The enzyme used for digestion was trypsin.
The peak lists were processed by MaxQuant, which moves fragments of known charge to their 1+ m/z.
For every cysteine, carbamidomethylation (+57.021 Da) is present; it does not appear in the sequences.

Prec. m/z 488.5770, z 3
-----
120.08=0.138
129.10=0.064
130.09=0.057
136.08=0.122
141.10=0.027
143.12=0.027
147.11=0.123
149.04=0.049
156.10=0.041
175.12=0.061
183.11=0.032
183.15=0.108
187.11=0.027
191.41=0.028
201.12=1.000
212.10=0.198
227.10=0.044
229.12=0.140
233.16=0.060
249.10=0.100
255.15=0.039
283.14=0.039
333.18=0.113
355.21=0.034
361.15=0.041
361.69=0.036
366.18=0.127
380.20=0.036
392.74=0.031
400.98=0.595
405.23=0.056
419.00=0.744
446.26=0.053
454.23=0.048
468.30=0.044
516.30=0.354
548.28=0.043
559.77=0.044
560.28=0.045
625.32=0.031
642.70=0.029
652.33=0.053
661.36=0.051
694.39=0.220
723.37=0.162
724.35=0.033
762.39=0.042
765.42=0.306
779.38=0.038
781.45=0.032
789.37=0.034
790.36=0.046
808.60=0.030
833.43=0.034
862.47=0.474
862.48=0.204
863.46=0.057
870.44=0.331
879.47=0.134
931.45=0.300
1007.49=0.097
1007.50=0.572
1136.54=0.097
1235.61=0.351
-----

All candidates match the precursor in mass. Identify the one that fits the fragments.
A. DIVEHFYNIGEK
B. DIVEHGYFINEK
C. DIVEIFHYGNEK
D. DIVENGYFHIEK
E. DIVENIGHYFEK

Which one? A, DIVEHFYNIGEK. Looking at matched b and y ions, we get 9 for A, 6 for B, 5 for C, 5 for D and 5 for E.

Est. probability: 0.99
Assigned peaks:
m/z 120.08: immonium F
m/z 129.10: y1-H2O+
m/z 130.09: y1-NH3+
m/z 136.08: immonium Y
m/z 147.11: y1+
m/z 201.12: a2+
m/z 229.12: b2+
m/z 333.18: y3+
m/z 366.18: internal-VEH
m/z 446.26: y4+
m/z 559.77: y9-H2O++
m/z 723.37: y6+
m/z 870.44: y7+
m/z 1007.50: y8+
m/z 1136.54: y9+
m/z 1235.61: y10+